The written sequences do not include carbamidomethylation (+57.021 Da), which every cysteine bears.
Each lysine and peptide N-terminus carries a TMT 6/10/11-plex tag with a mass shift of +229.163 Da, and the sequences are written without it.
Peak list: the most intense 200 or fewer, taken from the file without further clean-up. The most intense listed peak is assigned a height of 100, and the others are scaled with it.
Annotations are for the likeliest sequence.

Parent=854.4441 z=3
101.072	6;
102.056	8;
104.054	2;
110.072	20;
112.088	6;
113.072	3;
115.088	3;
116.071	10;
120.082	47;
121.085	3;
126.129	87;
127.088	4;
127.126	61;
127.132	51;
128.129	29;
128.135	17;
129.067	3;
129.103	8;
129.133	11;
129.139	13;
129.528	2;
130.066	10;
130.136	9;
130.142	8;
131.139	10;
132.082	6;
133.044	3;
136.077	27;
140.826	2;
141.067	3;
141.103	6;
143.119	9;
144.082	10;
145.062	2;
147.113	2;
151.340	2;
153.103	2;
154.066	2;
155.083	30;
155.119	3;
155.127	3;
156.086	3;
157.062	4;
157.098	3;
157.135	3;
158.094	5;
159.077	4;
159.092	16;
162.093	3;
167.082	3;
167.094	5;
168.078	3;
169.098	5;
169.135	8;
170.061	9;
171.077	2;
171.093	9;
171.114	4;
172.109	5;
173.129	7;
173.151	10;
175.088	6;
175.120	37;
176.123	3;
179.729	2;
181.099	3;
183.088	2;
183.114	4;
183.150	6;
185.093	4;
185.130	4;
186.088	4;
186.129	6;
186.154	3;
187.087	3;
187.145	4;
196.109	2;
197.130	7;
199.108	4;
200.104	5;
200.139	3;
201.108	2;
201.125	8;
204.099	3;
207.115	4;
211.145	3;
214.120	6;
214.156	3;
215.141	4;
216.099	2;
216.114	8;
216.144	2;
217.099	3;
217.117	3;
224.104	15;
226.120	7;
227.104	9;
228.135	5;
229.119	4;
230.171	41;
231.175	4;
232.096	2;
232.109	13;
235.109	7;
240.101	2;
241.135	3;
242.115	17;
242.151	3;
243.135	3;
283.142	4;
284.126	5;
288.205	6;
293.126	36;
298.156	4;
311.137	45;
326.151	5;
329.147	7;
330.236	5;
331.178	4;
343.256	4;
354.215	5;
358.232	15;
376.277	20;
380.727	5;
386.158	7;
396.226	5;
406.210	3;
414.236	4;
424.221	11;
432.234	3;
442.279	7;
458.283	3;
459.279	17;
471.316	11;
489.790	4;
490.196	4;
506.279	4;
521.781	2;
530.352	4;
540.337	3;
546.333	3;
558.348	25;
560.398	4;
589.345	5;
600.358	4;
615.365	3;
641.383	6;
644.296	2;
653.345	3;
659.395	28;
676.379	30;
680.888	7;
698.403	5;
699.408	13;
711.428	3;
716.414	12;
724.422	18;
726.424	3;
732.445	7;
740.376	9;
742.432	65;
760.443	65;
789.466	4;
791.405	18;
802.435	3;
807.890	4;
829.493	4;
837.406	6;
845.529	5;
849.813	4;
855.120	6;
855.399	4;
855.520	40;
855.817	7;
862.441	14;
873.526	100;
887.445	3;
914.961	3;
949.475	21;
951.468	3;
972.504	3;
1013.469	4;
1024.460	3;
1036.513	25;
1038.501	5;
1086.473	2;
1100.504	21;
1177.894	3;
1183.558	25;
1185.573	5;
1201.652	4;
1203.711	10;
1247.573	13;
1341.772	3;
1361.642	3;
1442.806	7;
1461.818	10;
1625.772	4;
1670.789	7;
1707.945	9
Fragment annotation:
175.120	y1 +R
288.205	y2 +I
506.279	y4 +AM[+15.9949]
653.345	y5 +F
740.376	y6 +S
1013.469	y9 +SAD
1100.504	y10 +S
1247.573	y11 +F
358.232	b1 +Q
459.279	b2 +T
558.348	b3 +V
659.395	b4 +T
760.443	b5 +T
873.526	b6 +L
1201.652	b10
1461.818	b12 +IF
158.094	y1-NH3
442.279	y4-CH4SO
589.345	y5-CH4SO
676.379	y6-CH4SO
791.405	y7-CH4SO
837.406	y7-H2O
862.441	y8-CH4SO
949.475	y9-CH4SO
1036.513	y10-CH4SO
1670.789	y16-H2O
540.337	b3-H2O
641.383	b4-H2O
742.432	b5-H2O
330.236	a1
530.352	a3
732.445	a5
845.529	a6
224.104	int PGS-H2O
232.096	int GSS
242.115	int PGS
329.147	int PGSS
101.072	immonium Q
104.054	immonium M
112.088	immonium R-NH3
120.082	immonium F
230.171	tag ion
126.129	reporter ion
127.126	reporter ion
127.132	reporter ion
128.129	reporter ion
128.135	reporter ion
129.133	reporter ion
129.139	reporter ion
130.136	reporter ion
130.142	reporter ion
131.139	reporter ion
121.085	immonium F iso1
176.123	y1 iso1
231.175	tag ion iso1
Proposed sequence: QTVTTLPGSSIFSSADSFAM[+15.9949]IR (confidence 99%)
Molecular formula: C109[13C]4H182N27[15N]O37S; Precursor error: +2.3 ppm; Intensity explained: 54%; Bonds covered: 15 of 21; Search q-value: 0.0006; Stretches of unproven order: P7-S10, S14-D16, A19-M20

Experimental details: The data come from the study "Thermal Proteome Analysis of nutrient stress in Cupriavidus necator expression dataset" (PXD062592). Source species: Cupriavidus necator H16. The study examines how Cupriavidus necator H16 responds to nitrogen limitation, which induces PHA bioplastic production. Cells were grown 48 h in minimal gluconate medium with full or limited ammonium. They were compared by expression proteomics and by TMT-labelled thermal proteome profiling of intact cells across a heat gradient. Sample conditions: strain: H16; material: cells. The proteins had been digested by trypsin. Spectrometer: Q Exactive. The peak lists were processed by MaxQuant, which moves fragments of known charge to their 1+ m/z.